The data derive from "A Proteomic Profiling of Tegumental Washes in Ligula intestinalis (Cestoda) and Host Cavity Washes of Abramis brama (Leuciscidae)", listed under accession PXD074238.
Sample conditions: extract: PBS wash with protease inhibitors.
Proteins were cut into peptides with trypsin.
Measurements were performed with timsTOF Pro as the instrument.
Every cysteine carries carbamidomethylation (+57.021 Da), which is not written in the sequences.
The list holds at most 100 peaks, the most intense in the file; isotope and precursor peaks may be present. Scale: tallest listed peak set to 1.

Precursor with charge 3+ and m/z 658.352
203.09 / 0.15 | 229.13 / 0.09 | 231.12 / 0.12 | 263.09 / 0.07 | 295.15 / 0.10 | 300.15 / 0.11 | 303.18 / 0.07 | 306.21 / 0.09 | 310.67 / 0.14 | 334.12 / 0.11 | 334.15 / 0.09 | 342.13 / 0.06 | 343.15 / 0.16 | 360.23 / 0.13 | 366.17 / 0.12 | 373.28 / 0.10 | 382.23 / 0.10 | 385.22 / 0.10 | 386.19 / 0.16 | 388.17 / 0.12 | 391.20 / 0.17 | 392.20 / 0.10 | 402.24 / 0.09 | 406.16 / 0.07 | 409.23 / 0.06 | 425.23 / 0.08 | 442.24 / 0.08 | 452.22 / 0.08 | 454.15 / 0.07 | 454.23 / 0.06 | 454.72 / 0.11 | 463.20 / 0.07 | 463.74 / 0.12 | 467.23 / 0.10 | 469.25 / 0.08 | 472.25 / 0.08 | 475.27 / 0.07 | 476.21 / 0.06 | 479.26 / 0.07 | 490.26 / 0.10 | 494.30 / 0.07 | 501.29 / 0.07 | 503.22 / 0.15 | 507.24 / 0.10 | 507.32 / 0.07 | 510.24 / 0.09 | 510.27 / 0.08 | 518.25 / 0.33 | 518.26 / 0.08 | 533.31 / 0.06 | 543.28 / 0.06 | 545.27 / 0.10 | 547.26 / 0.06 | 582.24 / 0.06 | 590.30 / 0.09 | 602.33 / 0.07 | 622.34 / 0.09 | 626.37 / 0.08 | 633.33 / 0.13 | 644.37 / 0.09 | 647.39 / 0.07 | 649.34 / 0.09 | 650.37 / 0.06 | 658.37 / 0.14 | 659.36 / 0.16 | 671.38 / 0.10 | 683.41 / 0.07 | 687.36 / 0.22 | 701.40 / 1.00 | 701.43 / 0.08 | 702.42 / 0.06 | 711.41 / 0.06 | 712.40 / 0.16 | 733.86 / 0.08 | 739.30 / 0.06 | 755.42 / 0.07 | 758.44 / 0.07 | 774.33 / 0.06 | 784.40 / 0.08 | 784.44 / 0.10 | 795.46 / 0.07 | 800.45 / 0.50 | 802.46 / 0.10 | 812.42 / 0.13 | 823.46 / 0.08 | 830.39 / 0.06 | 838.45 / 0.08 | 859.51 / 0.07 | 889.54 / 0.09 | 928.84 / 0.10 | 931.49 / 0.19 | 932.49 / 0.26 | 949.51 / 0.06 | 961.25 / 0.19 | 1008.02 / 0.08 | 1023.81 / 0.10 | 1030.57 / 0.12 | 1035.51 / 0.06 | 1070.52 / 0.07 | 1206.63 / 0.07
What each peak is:
303.18 y3 +GAR
402.24 y4 +V
644.37 y6 +EL
701.40 y7 +G
800.45 y8 +V
931.49 y9 +M
1030.57 y10 +V
263.09 b2 +MM
334.12 b3 +A
518.25 b5 +IA
229.13 y2-NH3
385.22 y4-NH3
626.37 y6-H2O
300.15 int. GEL
Shortlist:
  MMAIAPNLTVMVGELVGAR, probability 99%
Formula: C85H149N23O24S3 | Explained intensity: 27% | Bond coverage: 10 of 18 | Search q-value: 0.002 | Observed mass: 1972.034 Da | Order not shown by the fragments: I4-A5, P6-T9, E14-L15, G17-R19